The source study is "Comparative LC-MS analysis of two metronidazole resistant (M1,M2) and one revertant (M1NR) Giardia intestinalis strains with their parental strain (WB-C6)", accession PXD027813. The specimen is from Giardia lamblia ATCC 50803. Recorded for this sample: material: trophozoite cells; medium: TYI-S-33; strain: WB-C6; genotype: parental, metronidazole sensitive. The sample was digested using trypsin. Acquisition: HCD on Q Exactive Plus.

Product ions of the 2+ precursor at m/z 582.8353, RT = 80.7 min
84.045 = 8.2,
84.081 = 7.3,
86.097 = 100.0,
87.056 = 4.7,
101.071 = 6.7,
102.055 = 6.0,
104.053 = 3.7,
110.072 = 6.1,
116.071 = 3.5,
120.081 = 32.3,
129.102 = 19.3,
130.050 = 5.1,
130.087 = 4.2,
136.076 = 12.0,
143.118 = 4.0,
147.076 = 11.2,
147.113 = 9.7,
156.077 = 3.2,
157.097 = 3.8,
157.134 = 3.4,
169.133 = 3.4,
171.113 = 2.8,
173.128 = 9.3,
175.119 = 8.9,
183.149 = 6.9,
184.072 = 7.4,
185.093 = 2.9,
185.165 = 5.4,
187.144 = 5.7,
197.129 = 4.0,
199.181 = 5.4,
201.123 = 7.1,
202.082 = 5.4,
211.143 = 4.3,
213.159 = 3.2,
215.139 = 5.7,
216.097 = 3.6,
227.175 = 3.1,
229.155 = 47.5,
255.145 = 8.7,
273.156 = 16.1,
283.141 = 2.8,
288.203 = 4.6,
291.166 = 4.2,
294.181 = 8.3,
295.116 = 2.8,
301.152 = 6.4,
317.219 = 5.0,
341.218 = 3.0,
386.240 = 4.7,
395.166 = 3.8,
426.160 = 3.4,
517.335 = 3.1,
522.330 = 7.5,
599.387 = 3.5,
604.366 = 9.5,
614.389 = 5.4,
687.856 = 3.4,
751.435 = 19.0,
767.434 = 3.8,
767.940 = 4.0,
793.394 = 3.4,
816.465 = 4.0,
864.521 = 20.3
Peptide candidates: {"GSGVLFSSLGLK": "secure"}
Modifications: none
Molecular formula: C53H89N13O16
Calculated mass: 1163.6550 Da
Share of listed intensity explained: 54%
Bonds covered: 7 of 11
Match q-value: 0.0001
Source protein: ATP-dependent RNA helicase p54 (GL50803_002098, A8BG41)
Taxon: Giardia intestinalis
Residues the ladder does not order: G1-G3, S8-L9, G10-L11
Fragment matches: L/I immonium at 86.097, F immonium at 120.081, y8 at 864.521, y1-H2O at 129.102, y7 at 751.435, a4 at 273.156, y1 at 147.113, y6 at 604.366, internal SL-CO at 173.128, b3-H2O at 184.072, K-NH3 immonium at 84.081, internal SL at 201.123, b4 at 301.152, b3 at 202.082, internal VL-CO at 185.165, y3 at 317.219, y1-NH3 at 130.087, internal LG-CO at 143.118, internal GV at 157.097, internal VL at 213.159, y5 at 517.335, internal LG at 171.113, b4-H2O at 283.141